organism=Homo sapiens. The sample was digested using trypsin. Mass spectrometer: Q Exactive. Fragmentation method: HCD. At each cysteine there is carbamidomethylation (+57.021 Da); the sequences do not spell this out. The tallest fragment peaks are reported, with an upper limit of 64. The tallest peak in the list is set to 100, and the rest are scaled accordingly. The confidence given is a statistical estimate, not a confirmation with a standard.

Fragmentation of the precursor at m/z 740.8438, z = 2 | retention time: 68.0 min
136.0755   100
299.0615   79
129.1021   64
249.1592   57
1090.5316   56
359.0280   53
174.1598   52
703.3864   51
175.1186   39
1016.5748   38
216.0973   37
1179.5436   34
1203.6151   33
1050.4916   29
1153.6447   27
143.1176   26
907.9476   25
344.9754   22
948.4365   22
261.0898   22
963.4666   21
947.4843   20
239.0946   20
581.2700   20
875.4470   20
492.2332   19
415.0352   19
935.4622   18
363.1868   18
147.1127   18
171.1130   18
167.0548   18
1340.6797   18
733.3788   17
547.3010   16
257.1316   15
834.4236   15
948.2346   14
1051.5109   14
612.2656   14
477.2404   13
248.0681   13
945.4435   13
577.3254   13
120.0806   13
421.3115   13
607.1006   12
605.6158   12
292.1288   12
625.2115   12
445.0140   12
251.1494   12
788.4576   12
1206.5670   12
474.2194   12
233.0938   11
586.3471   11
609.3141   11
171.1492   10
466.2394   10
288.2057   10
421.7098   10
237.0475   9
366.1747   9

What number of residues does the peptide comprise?
The peptide is 13 residues long.

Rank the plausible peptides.
GLMEDTTQLETDK
Conf.: almost certain, 99%

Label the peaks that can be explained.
[(129.1021, "y1-H2O"), (143.1176, "a2"), (147.1127, "y1"), (171.1130, "b2"), (363.1868, "y3"), (474.2194, "y4-H2O"), (492.2332, "y4"), (581.2700, "y10-H2O(2+)"), (733.3788, "y6"), (834.4236, "y7"), (935.4622, "y8"), (1050.4916, "y9"), (1179.5436, "y10")]